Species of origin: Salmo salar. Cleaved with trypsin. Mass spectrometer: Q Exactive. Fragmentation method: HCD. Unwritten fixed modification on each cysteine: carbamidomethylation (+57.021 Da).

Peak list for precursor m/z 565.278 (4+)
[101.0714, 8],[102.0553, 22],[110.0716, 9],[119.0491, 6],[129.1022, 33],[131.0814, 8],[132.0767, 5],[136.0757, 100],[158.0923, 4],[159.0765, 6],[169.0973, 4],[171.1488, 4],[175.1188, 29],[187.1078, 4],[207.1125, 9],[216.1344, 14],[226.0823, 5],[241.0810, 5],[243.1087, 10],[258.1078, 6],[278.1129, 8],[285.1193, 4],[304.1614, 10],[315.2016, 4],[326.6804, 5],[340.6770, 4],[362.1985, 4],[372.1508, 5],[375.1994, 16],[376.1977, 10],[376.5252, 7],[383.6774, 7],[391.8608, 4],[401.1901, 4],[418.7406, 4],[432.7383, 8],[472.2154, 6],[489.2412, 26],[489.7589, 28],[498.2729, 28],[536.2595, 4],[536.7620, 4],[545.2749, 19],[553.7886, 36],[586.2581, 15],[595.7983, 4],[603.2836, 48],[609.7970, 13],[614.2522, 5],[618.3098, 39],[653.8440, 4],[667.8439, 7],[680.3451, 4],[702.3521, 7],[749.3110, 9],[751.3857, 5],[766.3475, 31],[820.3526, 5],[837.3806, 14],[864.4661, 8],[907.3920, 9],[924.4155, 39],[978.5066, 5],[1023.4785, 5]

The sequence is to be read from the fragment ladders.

The neutral mass of the precursor (m/z 565.278, 4+) is 2257.083 Da.

y series read C-terminus first; origin at water plus a proton (19.018):
y1 175.1188: +156.1010 = R
y2 304.1614: +129.0426 = E
y3 375.1994: +71.0380 = A
y4 489.2412: +114.0418 = N
y5 603.2836: +114.0424 = N
y6 766.3475: +163.0639 = Y
y7 837.3806: +71.0331 = A
y8 924.4155: +87.0349 = S
y9 1023.4785: +99.0630 = V
Intact peptide (MH+) less the final y ion: 1234.61 = a gap that this step does not resolve

The b ions, taken from the N-terminus, build up from a proton (1.007):
b2 216.1344: +215.1271 = a gap (could be K + S, in either order)
b3 315.2016: +99.0672 = V
b? 680.3451: +365.1435 = a gap that this step does not resolve
b? 751.3857: +71.0406 = A
b? 864.4661: +113.0804 = L/I
b? 978.5066: +114.0405 = N

b 978.5066 plus y 1023.4785 differs from the neutral mass plus two protons by 257.11 = a gap (could be A + W, or E + Q, in either order)

Result: <gap 215.1271>V<gap 365.1435>ALN<gap 257.11>VSAYNNAER, incomplete where a mass is shown. L is written for L/I.

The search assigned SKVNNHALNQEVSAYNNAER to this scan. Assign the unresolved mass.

- SK: calculated 215.127, observed 215.1271
- NNH: calculated 365.145, observed 365.1435
- QE: calculated 257.101, observed 257.11
The whole peptide comes to 2257.084 Da, against 2257.083 measured.

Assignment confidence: 0.99
Ions assigned: y1 175.1188, y2 304.1614, y3 375.1994, y4 489.2412, y5 603.2836, y6 766.3475, y6(2+) 383.6774, y7 837.3806, y8 924.4155, y9 1023.4785, b2 216.1344, b3 315.2016, b6 680.3451, b6(2+) 340.6770, b7 751.3857, b7(2+) 376.1977, b8 864.4661, b8(2+) 432.7383, b9 978.5066, b9(2+) 489.7589, b10(2+) 553.7886, b11(2+) 618.3098, b12(2+) 667.8439, y1-NH3 158.0923, y4-NH3 472.2154, y5-NH3 586.2581, y7-NH3 820.3526, y8-NH3 907.3920, b10-NH3(2+) 545.2749, b11-NH3(2+) 609.7970, b13-H2O(2+) 702.3521, internal SA-CO 131.0814, internal SA 159.0765, internal VS-H2O 169.0973, internal VS 187.1078, internal NQ 243.1087, internal QE 258.1078, internal YN 278.1129, internal NQE 372.1508, Q immonium 101.0714, E immonium 102.0553, H immonium 110.0716, Y immonium 136.0757